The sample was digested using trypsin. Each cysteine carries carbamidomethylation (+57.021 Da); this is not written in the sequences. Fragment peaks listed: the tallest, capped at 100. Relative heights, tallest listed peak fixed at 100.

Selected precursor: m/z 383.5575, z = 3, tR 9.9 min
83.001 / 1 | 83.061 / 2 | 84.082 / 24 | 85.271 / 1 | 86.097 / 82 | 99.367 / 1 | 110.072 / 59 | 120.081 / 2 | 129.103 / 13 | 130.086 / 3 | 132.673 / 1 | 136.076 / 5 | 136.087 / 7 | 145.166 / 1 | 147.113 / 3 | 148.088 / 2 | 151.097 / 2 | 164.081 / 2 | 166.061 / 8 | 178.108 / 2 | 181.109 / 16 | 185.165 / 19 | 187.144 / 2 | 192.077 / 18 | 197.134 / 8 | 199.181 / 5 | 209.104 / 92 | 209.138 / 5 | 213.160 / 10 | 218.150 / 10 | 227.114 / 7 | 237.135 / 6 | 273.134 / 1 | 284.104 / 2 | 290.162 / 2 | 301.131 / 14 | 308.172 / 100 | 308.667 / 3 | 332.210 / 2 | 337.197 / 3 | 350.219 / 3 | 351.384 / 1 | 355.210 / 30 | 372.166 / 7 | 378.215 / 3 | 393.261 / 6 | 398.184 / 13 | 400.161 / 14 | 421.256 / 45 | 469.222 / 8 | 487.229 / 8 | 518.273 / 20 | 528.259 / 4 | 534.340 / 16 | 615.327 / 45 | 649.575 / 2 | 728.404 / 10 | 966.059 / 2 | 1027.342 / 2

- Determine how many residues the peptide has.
  Its length is 10 residues.

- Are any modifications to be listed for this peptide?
  No, nothing to report.

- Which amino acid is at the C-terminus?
  The residue is lysine (K).

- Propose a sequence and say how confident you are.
  1. AHVILPYHAK: near certain, 99%

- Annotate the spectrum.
  immonium K-NH3 = 84.082; immonium L/I = 86.097; immonium H = 110.072; y1-H2O = 129.103; y1-NH3 = 130.086; immonium Y = 136.076; y1 = 147.113; y3++ = 178.108; a2 = 181.109; VI-CO internal = 185.165; b2 = 209.104; VI internal = 213.160; y2 = 218.150; HV internal = 237.135; YH-CO internal = 273.134; b3-H2O = 290.162; YH internal = 301.131; b3 = 308.172; y3-H2O = 337.197; HVI internal = 350.219; y3 = 355.210; YHA internal = 372.166; a4 = 393.261; PYH internal = 398.184; b4 = 421.256; PYHA internal = 469.222; y4 = 518.273; b5 = 534.340; y5 = 615.327; y6 = 728.404